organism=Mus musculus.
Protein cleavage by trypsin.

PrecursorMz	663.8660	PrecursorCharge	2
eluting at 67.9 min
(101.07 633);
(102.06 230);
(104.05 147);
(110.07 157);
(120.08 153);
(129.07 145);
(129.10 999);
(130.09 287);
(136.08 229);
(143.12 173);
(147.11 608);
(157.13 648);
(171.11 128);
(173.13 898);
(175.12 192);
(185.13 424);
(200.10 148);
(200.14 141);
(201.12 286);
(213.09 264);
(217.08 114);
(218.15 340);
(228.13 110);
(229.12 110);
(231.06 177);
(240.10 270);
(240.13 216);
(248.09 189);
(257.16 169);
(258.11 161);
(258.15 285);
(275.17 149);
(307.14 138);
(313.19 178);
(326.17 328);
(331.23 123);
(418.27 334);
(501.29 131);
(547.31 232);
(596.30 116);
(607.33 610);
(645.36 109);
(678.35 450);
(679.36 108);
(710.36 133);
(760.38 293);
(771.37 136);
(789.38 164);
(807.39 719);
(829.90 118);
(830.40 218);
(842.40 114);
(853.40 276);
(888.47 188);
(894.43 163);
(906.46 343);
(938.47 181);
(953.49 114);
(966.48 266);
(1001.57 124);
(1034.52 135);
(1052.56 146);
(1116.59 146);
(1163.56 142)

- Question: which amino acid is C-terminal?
  K = lysine.

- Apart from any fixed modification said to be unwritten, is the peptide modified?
  None.

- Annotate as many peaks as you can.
  Imm-Q	101.07
Imm-E	102.06
y1-H2O	129.10
y1-NH3	130.09
y1	147.11
y2-H2O	257.16
y2-NH3	258.15
y2	275.17
b3	326.17
y9++	501.29
y11++	607.33
y6	645.36
y7	760.38
y8	888.47
b9	953.49
y9	1001.57
b10	1052.56
y10	1116.59

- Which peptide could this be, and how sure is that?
  - LPDLKDAEAVQK 99%
Probable co-eluting peptide: LAQQEKQEQVEMESLAK, charge 3, m/z 663.67; its peaks: b2 185.13, y2 218.15, b3 313.19, y3 331.23, y4 418.27, y5 547.31, y6 678.35, y7 807.39, y8 906.46, y9 1034.52, y10 1163.56